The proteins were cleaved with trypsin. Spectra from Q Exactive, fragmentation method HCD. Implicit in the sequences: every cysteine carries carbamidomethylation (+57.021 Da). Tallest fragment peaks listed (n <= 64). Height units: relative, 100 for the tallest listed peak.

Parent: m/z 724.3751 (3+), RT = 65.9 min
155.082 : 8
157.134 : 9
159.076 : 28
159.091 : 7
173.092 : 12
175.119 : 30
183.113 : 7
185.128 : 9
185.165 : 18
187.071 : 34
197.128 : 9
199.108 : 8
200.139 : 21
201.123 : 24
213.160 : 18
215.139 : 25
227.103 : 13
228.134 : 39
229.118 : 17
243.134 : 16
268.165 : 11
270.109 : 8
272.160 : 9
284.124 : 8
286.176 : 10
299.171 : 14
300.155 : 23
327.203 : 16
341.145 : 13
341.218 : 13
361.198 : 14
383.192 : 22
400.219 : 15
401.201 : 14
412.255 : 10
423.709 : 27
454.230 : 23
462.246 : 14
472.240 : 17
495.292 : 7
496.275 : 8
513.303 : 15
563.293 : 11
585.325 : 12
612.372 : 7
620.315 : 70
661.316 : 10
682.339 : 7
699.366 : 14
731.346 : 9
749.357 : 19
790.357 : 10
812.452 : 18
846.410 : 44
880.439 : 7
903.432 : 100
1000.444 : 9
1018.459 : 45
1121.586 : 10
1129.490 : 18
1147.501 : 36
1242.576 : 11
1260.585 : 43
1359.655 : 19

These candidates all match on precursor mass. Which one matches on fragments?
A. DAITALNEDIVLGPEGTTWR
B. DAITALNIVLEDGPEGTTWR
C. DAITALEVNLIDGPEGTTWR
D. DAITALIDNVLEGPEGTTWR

B
Matched b and y ions by option: 15 for A, 20 for B, 15 for C and 14 for D.

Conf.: strong, 90%
Fragment ions: 903.43 [y8], 620.32 [y5], 1018.46 [y9], 846.41 [y7], 1260.59 [y11], 228.13 [internal-LN], 1147.50 [y10], 187.07 [b2], 175.12 [y1], 159.08 [a2], 423.71 [y7++], 215.14 [internal-IT], 454.23 [b5-H2O], 300.16 [b3], 383.19 [b4-H2O], 200.14 [internal-LN-CO], 749.36 [y6], 1359.66 [y12], 812.45 [b8], 1129.49 [y10-H2O], 213.16 [internal-IV], 185.17 [internal-IV-CO], 472.24 [b5], 327.20 [internal-NIV], 243.13 [internal-LE], 400.22 [internal-TALN], 462.25 [y3], 401.20 [b4], 361.20 [y2], 699.37 [b7], 299.17 [internal-ALN], 227.10 [internal-PE], 341.22 [internal-LNI], 341.15 [internal-GPEG], 585.33 [b6], 173.09 [internal-TA], 563.29 [y4], 1242.58 [y11-H2O], 268.17 [internal-AIT-H2O], 286.18 [internal-AIT], 412.26 [internal-ALNI], 272.16 [a3], 197.13 [internal-IT-H2O], 185.13 [internal-AI], 157.13 [internal-AI-CO], 731.35 [y6-H2O], 1000.44 [y9-H2O], 199.11 [internal-PE-CO], 155.08 [internal-GP], 270.11 [internal-DGP], 284.12 [internal-GPE], 159.09 [W immonium], 682.34 [b7-NH3]